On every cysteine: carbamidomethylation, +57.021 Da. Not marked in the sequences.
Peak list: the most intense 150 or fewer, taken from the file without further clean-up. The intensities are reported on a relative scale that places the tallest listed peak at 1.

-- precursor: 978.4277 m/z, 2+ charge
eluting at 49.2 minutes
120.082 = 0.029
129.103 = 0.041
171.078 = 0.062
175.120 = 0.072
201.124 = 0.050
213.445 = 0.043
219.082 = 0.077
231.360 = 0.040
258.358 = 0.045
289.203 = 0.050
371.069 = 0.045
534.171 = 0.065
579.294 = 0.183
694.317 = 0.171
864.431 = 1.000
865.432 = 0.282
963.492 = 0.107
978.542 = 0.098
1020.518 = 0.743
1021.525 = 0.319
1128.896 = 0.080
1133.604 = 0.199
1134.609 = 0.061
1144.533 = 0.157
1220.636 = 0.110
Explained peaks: y1 +R (175.120) | y4 +QEF (579.294) | y5 +D (694.317) | y7 +GL (864.431) | y8 +V (963.492) | y9 +G (1020.518) | y10 +L (1133.604) | y11 +S (1220.636) | a2 (219.082) | SL internal (201.124) | F immonium (120.082) | y7 M+1 (865.432) | y9 M+1 (1021.525) | y10 M+1 (1134.609)
Top candidate: DMDDGSDSLGVGLDQEFR
Assignment confidence: 0.90
Calculated monoisotopic mass: 1954.8215 Da; Precursor mass error: +9.9 ppm; Share of listed intensity explained: 82%; Species: Homo sapiens; Residues the ladder does not order: D1-D7, G12-L13, Q15-F17

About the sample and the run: Species: Homo sapiens. Proteins were proteolysed with trypsin. MS2 fragmentation method: HCD.